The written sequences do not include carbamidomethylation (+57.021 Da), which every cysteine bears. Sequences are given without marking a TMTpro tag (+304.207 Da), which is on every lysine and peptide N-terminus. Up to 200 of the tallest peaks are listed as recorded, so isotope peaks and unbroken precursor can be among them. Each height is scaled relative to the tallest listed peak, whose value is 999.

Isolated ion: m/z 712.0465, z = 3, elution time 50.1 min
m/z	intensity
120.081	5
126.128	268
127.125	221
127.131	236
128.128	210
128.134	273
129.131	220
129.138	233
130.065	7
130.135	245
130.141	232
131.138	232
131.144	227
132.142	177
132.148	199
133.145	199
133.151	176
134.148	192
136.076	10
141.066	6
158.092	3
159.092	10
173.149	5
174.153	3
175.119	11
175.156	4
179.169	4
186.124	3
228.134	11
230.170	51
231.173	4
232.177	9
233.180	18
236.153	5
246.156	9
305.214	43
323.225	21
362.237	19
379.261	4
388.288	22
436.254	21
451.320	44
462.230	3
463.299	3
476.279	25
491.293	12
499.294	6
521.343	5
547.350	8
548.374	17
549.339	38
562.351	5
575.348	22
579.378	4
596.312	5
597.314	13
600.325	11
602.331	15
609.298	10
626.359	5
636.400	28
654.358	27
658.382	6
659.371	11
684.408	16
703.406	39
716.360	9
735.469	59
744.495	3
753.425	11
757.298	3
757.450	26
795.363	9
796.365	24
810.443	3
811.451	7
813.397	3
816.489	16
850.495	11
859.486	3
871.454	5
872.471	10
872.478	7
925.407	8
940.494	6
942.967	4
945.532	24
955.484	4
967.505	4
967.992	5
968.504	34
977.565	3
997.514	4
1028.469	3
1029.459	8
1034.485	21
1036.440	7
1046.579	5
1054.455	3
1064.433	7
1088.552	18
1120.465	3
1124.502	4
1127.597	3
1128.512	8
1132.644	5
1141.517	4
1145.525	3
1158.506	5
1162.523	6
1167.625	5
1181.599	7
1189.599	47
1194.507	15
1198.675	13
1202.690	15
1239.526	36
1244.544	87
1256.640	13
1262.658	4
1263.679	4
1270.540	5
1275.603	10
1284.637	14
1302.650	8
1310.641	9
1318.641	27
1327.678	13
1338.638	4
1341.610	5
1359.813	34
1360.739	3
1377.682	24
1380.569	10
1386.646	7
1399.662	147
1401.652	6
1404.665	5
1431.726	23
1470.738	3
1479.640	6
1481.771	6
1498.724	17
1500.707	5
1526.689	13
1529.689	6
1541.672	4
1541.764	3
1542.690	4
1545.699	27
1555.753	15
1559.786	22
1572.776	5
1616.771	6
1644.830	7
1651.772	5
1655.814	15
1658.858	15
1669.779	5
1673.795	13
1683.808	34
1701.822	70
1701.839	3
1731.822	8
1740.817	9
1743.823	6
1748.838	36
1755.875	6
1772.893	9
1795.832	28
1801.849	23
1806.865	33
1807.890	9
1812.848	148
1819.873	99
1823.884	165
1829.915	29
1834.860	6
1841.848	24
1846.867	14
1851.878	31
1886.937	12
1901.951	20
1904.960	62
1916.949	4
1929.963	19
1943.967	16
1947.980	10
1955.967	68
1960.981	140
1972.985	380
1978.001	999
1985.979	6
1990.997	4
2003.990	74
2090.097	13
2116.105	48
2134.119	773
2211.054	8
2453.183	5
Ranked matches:
#1 GNVQLETSEDVGQK and a sodium ion in place of a proton (+21.982 Da), position not fixed by the fragments: 40%
Peak annotations: tag reporter (126.128), tag reporter (127.125), tag reporter (127.131), tag reporter (128.128), tag reporter (128.134), tag reporter (129.131), tag reporter (129.138), tag reporter (130.135), tag reporter (130.141), tag reporter (131.138), tag reporter (131.144), tag reporter (132.142), tag reporter (132.148), tag reporter (133.145), tag reporter (133.151), tag reporter (134.148), tag ion (305.214), b1 (362.237), y1 (451.320), b2 (476.279), a3 (547.350), y2-NH3 (562.351), b3 (575.348), y2 (579.378), y3 (636.400), b4 (703.406), y10 2+ (716.360), y4 (735.469), b5 (816.489), y5 (850.495), b6 (945.532), b7 (1046.579), y7 (1088.552), y8 (1189.599), a9 (1256.640), b9 (1284.637), y9 (1318.641), b10 (1399.662), y10 (1431.726), a11 (1470.738), b11 (1498.724), y11-H2O (1541.764), b12 (1555.753), y11 (1559.786), a13 (1655.814), y12 (1658.858), b13 (1683.808), y13-NH3 (1755.875), y13 (1772.893), prec (2134.119)

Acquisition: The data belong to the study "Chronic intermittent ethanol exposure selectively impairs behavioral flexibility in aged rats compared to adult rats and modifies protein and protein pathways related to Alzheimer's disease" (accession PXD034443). The sample is from Rattus norvegicus. Recorded for this sample: material: hippocampus; time: young adult (8 weeks old at start); tmt mix: ethanol gavage and water gavage rats; fraction: 17. Proteins were subjected to digestion with trypsin. Analysis was carried out on Q Exactive HF.